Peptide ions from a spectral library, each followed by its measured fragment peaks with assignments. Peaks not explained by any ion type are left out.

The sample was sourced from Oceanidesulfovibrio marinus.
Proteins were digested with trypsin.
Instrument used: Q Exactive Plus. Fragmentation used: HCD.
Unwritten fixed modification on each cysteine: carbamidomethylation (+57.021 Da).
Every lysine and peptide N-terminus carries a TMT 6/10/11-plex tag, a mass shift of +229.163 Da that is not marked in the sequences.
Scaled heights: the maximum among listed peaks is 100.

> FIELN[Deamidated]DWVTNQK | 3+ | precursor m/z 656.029
120.081 7 immonium F
159.092 100 immonium W
201.124 6 int. VT
216.098 8 int. TN
229.118 3 int. LN[Deamidated]
230.170 31 cleaved tag
231.061 7 int. N[Deamidated]D
252.671 3 y2 2+
309.693 4 y3 2+
344.146 3 int. LN[Deamidated]D
351.702 3 y4-NH3 2+
360.216 3 y4 2+
376.275 53 y1
377.238 9 b1
487.307 9 y2-NH3
490.323 11 b2
504.334 31 y2
551.793 3 y7-NH3 2+
601.353 8 b3-H2O
618.377 27 y3
619.366 30 b3
702.399 14 y4-NH3
719.425 50 y4
732.450 20 b4
801.469 4 y5-NH3
818.498 5 y5
847.477 8 b5
962.503 63 b6
1120.587 5 a7
1148.583 19 b7
1247.653 3 b8
Confidence in the match: near certain

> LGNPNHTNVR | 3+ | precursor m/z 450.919
110.071 100 immonium H
112.087 5 immonium R-NH3
158.092 13 y1-NH3
175.119 44 y1
212.102 15 int. NP
230.170 23 cleaved tag
304.666 19 y5-H2O 2+
313.671 23 y5 2+
343.253 10 b1
388.229 20 y3
400.274 20 b2
410.214 7 y7-H2O 2+
410.706 15 y7-NH3 2+
423.226 9 b6-NH3 2+
431.739 6 b6 2+
444.915 13 parent-H2O 3+
445.244 77 parent-NH3 3+
486.322 16 a3
489.277 63 y4
514.317 96 b3
608.327 7 y5-H2O
626.336 42 y5
697.414 5 a5
725.413 27 b5
740.377 8 y6
Confidence in the match: near certain

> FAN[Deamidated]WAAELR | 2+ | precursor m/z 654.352
102.055 13 immonium E
120.081 25 immonium F
158.092 7 y1-NH3
159.091 7 immonium W
175.119 38 y1
230.170 100 cleaved tag
271.176 7 y2-NH3
288.202 48 y2
349.243 6 a1
377.238 12 b1
448.273 9 b2
563.302 59 b3
745.398 47 y6
820.418 6 b5
860.427 6 y7
1020.499 13 b7
Confidence in the match: near certain